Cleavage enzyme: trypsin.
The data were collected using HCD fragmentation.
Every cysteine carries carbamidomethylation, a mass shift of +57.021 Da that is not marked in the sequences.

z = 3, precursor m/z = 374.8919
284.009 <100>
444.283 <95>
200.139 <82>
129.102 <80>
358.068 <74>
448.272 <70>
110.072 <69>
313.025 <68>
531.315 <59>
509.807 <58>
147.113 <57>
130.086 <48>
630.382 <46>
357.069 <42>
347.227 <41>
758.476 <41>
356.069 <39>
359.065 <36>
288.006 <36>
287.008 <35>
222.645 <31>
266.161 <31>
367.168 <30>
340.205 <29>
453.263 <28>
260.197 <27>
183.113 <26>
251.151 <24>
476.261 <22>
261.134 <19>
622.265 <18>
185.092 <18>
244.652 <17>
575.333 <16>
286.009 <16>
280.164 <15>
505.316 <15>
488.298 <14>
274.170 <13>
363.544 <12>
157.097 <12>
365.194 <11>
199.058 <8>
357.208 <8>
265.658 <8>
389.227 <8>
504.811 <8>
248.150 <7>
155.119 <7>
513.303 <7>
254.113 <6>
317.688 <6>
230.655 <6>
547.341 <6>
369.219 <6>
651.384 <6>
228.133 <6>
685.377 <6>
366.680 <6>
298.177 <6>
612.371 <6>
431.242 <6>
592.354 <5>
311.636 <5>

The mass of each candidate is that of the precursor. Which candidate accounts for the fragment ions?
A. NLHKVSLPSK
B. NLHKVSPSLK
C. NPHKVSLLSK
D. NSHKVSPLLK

It is B, NLHKVSPSLK.

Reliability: 99%
Labelled peaks:
- y4, 444.283
- a2, 200.139
- y1-H2O, 129.102
- y8++, 448.272
- imm. H, 110.072
- y5, 531.315
- y1, 147.113
- y1-NH3, 130.086
- y6, 630.382
- y3, 347.227
- y7, 758.476
- y4++, 222.645
- y5++, 266.161
- y2, 260.197
- int LH, 251.151
- b4-NH3, 476.261
- int SP, 185.092
- b5-NH3, 575.333
- int PSL-H2O, 280.164
- int SP-CO, 157.097
- b3, 365.194
- y9++, 504.811
- y5-H2O, 513.303
- precursor-NH3+++, 369.219
- b2, 228.133
- int PSL, 298.177
- y6-H2O, 612.371
- b5, 592.354